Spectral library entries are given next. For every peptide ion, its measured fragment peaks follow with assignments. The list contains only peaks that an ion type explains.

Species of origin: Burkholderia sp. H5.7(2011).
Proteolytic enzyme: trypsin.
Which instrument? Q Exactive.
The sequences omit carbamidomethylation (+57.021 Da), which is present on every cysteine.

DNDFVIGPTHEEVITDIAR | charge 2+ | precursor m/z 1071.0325
175.120 10 y1
230.078 7 b2
246.158 7 y2
345.104 48 b3
359.240 26 y3
377.146 6 internal-NDF
464.177 17 a4
474.268 5 y4
475.149 7 b4-NH3
492.172 48 b4
563.249 12 a5
574.213 9 b5-NH3
575.317 9 y5
591.243 34 b5
591.812 9 y10^2
688.404 10 y6
690.863 12 y12^2
710.368 6 y13-H2O^2
719.372 58 y13^2
775.912 34 y14^2
787.468 9 y7
825.448 13 y15^2
898.983 12 y16^2
916.510 13 y8
1045.550 15 y9
1062.026 10 prec-H2O^2
1182.602 14 y10
1283.657 5 y11
1380.712 40 y12
1437.733 100 y13
1550.818 46 y14
1649.886 8 y15
1782.821 8 b16
Posterior probability: 0.99

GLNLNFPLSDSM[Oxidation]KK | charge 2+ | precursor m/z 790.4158
129.103 15 y1-H2O
143.118 39 a2
171.113 35 b2
285.156 100 b3
342.178 15 internal-NLN
370.246 16 a4
398.240 17 b4
495.262 12 b5-NH3
509.276 17 y4
642.326 15 b6-NH3
659.352 20 b6
711.340 17 y6
857.474 59 y8-CH4SO
921.473 88 y8
1004.540 15 y9-CH4SO
1068.544 19 y9
1118.582 13 y10-CH4SO
1182.588 16 y10
Posterior probability: 0.99

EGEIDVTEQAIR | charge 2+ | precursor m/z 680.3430
102.055 22 a1
169.061 21 b2-H2O
175.120 16 y1
183.113 9 internal-VT-H2O
187.071 24 b2
201.123 13 internal-VT
229.118 24 internal-ID
288.201 5 y2
298.103 38 b3-H2O
316.114 50 b3
328.188 3 internal-IDV
359.239 5 y3
415.183 10 internal-GEID
430.193 3 internal-TEQA
487.297 19 y4
526.215 15 b5-H2O
544.223 9 b5
616.337 23 y5
717.388 100 y6
816.457 77 y7
1044.562 33 y9
Posterior probability: 0.98

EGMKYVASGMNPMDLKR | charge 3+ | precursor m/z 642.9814
136.076 11 Imm-Y
175.119 20 y1
187.071 7 b2
380.213 44 y6^2
416.299 18 y3
428.722 8 y7-NH3^2
437.235 7 y7^2
531.329 24 y4
591.261 11 b5-H2O
609.271 7 b5
662.370 23 y5
690.332 9 b6-H2O
708.343 9 b6
759.420 100 y6
779.378 7 b7
856.437 17 y7-NH3
873.462 27 y7
905.419 13 b9-H2O
923.432 24 b9
1054.472 8 b10
1168.518 7 b11
Posterior probability: 0.99